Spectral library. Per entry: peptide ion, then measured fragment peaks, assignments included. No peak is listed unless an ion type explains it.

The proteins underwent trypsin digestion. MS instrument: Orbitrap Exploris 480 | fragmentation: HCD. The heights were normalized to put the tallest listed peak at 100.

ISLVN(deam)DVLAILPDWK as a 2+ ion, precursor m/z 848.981
1383.747 -> 13 y12
1284.682 -> 29 y11
1169.661 -> 8 y10
1054.624 -> 8 y9
955.561 -> 33 y8
926.516 -> 5 b9
842.477 -> 30 y7
771.442 -> 16 y6
742.395 -> 5 b7
740.414 -> 4 y13-NH3^2
724.383 -> 5 b7-H2O
658.356 -> 38 y5
643.327 -> 7 b6
640.340 -> 5 y5-H2O
625.317 -> 9 b6-H2O
545.272 -> 100 y4
527.259 -> 6 y4-H2O
448.221 -> 5 y3
443.214 -> 13 int. LVN(deam)D
399.225 -> 5 int. DVLA
399.166 -> 8 int. PDW
333.192 -> 40 y2
330.129 -> 13 int. VN(deam)D
328.186 -> 8 int. LVN(deam)
314.208 -> 12 b3
300.192 -> 6 int. SLV
298.213 -> 9 int. LAI
296.197 -> 46 b3-H2O
213.159 -> 8 int. LV
213.087 -> 8 int. PD
201.123 -> 31 b2
185.165 -> 13 int. LV-CO
183.113 -> 8 b2-H2O
173.129 -> 16 a2
159.092 -> 14 immonium W
147.113 -> 7 y1
129.102 -> 8 y1-H2O
Assignment confidence: 99%